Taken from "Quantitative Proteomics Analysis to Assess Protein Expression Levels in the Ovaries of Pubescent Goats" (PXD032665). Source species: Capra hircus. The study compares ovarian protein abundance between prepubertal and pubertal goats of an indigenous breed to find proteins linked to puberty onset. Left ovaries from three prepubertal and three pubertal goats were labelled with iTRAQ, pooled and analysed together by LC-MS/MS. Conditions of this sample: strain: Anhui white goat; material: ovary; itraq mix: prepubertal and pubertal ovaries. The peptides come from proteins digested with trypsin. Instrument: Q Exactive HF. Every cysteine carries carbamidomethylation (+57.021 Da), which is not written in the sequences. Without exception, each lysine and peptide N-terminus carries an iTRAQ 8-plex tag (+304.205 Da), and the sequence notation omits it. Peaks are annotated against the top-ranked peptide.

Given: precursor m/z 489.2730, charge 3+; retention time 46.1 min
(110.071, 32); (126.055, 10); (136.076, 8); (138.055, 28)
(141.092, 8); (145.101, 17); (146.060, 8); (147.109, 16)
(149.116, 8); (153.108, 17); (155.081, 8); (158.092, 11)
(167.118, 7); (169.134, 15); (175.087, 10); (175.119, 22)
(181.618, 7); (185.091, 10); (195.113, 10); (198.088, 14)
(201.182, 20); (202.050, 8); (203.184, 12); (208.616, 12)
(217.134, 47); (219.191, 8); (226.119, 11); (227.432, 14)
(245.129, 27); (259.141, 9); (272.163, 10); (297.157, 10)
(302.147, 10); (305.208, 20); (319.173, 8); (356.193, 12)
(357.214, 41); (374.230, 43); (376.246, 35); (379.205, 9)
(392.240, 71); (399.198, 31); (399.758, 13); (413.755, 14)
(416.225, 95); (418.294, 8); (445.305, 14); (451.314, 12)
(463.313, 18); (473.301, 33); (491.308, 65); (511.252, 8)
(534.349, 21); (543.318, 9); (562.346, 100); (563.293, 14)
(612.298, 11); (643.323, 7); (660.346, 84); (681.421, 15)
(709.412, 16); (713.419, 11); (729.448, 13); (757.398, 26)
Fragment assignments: y1+ = 175.119 | y3+ = 319.173 | y4+ = 416.225 | y4++ = 208.616 | y5+ = 563.293 | y6+ = 660.346 | y7+ = 757.398 | y7++ = 379.205 | b1+ = 392.240 | b2+ = 491.308 | b3+ = 562.346 | b4+ = 709.412 | y1-NH3+ = 158.092 | y3-NH3+ = 302.147 | y4-NH3+ = 399.198 | y6-NH3+ = 643.323 | b2-H2O+ = 473.301 | a2+ = 463.313 | a3+ = 534.349 | a4+ = 681.421 | PP-CO internal = 167.118 | PS internal = 185.091 | PP internal = 195.113 | FP-CO internal = 217.134 | FP internal = 245.129
Matches:
1. SVAFPPFPSGR	99%
Modifications: only the fixed ones
Chemical formula: C62[13C]7H104N17[15N]O17
Calculated monoisotopic mass: 1464.8032 Da
Mass error: -4.1 ppm
Explained intensity: 57%
Bonds covered: 9 of 10
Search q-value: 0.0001
Measured neutral mass: 1464.797 Da
Residues whose order the peaks leave open: S9-G10